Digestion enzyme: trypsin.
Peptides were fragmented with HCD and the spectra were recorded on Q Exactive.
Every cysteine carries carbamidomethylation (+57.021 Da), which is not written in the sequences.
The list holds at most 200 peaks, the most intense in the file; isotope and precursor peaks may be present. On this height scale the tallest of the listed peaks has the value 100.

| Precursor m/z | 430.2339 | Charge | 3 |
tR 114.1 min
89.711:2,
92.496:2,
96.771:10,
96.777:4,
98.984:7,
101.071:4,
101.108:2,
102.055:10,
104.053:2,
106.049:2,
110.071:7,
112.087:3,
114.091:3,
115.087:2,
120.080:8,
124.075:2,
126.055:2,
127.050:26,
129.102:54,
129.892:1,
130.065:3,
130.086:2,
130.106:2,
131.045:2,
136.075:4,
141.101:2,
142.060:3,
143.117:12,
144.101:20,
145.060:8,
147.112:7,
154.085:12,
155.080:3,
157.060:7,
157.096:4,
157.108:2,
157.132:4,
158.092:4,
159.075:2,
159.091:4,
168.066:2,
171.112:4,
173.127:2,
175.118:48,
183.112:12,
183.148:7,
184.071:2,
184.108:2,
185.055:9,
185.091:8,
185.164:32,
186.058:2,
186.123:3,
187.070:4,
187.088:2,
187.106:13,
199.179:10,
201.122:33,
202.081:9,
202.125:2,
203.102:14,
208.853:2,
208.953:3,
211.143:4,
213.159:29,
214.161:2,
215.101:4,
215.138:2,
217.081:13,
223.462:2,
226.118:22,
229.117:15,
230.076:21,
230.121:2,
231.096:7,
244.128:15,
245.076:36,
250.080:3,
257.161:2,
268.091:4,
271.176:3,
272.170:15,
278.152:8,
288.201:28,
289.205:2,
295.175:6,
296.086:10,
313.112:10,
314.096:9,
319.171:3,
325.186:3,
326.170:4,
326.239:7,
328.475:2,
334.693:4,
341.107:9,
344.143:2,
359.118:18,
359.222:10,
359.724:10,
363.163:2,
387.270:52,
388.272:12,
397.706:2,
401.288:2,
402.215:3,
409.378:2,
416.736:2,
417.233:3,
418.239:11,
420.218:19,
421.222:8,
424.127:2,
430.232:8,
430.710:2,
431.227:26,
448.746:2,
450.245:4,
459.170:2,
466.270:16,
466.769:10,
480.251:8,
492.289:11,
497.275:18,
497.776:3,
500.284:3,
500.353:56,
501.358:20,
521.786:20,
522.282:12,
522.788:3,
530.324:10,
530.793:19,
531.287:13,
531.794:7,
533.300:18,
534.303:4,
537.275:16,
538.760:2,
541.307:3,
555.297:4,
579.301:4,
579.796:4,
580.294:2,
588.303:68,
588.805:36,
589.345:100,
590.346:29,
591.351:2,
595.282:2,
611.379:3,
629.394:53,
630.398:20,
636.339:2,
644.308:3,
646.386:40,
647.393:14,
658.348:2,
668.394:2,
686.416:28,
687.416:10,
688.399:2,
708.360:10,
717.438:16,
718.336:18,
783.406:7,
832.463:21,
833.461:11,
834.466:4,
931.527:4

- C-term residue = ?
  Arginine, written R.

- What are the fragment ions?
  - Imm-K, 101.108
- Imm-E, 102.055
- Imm-R-17, 112.087
- Imm-F, 120.080
- y1-18, 157.108
- y1-17, 158.092
- y1, 175.118
- a2, 201.122
- a2 isotope, 202.125
- b2, 229.117
- b2 isotope, 230.121
- y2-17, 271.176
- y2, 288.201
- y2 isotope, 289.205
- y5^2+, 295.175
- int DEV, 344.143
- y6^2+, 359.222
- y6^2+ isotope, 359.724
- y7^2+, 416.736
- y7^2+ isotope, 417.233
- y3-17, 418.239
- precursor^3+, 430.232
- int DEVD, 459.170
- y8^2+, 466.270
- y8^2+ isotope, 466.769
- y4, 492.289
- y9-18^2+, 521.786
- y9-17^2+, 522.282
- y9-17^2+ isotope, 522.788
- y9^2+, 530.793
- y10-18^2+, 579.301
- y10^2+, 588.303
- y10^2+ isotope, 588.805
- y5, 589.345
- y5 isotope, 590.346
- y5 2nd isotope, 591.351
- y6, 717.438
- y7, 832.463
- y7 isotope, 833.461
- y7 2nd isotope, 834.466
- y8, 931.527

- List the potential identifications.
  IDEVDKPGFIR
Match confidence: 99%
Also possible: none close

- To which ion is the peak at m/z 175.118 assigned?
  The peak at m/z 175.118 is y1: the last residue (R), charge 1+.